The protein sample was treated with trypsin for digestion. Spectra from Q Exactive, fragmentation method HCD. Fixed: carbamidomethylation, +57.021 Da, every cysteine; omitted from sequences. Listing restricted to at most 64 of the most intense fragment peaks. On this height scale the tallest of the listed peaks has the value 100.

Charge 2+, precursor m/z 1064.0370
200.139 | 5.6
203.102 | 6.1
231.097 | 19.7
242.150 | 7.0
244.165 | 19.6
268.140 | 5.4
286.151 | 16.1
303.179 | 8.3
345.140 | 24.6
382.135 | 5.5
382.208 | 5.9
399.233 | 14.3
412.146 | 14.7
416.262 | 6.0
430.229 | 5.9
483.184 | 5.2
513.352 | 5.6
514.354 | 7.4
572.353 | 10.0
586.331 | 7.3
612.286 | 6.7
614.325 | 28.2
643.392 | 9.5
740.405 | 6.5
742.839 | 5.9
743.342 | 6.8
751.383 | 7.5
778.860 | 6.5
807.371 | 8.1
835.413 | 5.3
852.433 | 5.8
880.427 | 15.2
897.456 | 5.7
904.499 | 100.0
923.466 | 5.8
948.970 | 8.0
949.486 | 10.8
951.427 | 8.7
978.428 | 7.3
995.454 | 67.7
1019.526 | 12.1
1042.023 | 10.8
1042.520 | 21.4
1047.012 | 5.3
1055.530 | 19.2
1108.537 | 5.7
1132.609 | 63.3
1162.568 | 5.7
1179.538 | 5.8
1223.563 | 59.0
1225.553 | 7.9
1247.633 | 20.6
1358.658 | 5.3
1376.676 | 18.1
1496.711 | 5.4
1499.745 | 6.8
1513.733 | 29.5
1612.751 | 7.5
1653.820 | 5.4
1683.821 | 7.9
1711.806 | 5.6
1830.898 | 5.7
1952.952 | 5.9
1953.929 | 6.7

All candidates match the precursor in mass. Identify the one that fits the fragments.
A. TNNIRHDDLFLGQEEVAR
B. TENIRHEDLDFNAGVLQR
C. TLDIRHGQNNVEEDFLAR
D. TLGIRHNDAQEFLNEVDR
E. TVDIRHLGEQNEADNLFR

Candidate B, TENIRHEDLDFNAGVLQR.

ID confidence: 0.99
Peak annotations:
904.499 y8
995.454 b8
1132.609 y10
1223.563 b10
1513.733 y13
614.325 b5
345.140 b3
1247.633 y11
231.097 b2
1055.530 parent-NH3++
1376.676 y12
286.151 y2-NH3
880.427 b7
399.233 y3-NH3
1019.526 y9
572.353 y5
643.392 y6
303.179 y2
1612.751 b14
751.383 b6
586.331 a5
978.428 b8-NH3
242.150 int(LQ)
743.342 b12++ iso1
612.286 b10++
740.405 y7-NH3
203.102 a2
416.262 y3
742.839 b12++
1952.952 b17
852.433 a7
1108.537 b9
1711.806 b15
382.135 int(HED)
1496.711 y13-NH3
835.413 y14++
1358.658 y12-H2O